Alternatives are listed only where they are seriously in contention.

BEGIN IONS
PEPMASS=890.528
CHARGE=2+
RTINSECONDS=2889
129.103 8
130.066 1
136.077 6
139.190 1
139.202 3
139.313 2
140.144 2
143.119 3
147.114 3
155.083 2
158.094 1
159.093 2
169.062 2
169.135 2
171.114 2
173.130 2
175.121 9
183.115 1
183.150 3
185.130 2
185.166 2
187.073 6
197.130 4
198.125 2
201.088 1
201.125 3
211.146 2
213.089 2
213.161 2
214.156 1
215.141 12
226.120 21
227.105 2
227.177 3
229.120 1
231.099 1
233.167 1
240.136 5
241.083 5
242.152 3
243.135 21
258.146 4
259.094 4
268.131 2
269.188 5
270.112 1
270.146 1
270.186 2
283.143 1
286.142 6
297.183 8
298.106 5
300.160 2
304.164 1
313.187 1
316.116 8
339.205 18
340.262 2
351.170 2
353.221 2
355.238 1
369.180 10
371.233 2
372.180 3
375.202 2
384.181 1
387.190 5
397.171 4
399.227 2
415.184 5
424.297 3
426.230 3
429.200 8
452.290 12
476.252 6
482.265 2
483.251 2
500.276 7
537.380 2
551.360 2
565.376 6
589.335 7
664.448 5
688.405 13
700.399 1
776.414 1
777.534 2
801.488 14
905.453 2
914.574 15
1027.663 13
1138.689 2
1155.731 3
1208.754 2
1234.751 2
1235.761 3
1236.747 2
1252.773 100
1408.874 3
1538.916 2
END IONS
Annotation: 175.12 is y1, 304.16 is y2, 375.20 is y3, 476.25 is y4, 589.34 is y5, 688.41 is y6, 801.49 is y7, 914.57 is y8, 1027.66 is y9, 1252.77 is y11, 1408.87 is y13, 243.14 is b2, 372.18 is b3, 429.20 is b4, 158.09 is y1-NH3, 1138.69 is y10-NH3, 1234.75 is y11-H2O, 215.14 is a2, 169.06 is int. EG-H2O, 169.14 is int. VP-CO, 185.17 is int. IV-CO, 187.07 is int. EG, 197.13 is int. VP, 198.13 is int. PQ-CO, 201.09 is int. AE, 213.16 is int. IV, 214.16 is int. QL-CO, 226.12 is int. PQ, 227.18 is int. LL, 231.10 is int. EE-CO, 241.08 is int. EE-H2O, 242.15 is int. QL, 259.09 is int. EE, 268.13 is int. EGV-H2O, 286.14 is int. EGV, 298.11 is int. EEG-H2O, 316.12 is int. EEG, 339.21 is int. PQL, 340.26 is int. LLI, 355.24 is int. QLL, 415.18 is int. EEGV, 452.29 is int. PQLL, 565.38 is int. PQLLI, 664.45 is int. PQLLIV, 1235.76 is y11-H2O isotope
Plausible peptides:
  IEEGVPQLLIVLTAER | high
Intensity explained: 71%; Backbone bonds with an ion: 13 of 15; Observed mass: 1779.041 Da; Stretches of unproven order: I1-E2, P6-Q7

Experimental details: Species listed for the study: Rattus norvegicus and Cavia porcellus. Sample details: run type: fraction series; material: cochlea (whole tissue); health: healthy; extract: SDS-PAGE in-gel trypsin digest; fraction: gel slice 2. Protease: trypsin. Spectra were recorded on Q Exactive using HCD fragmentation.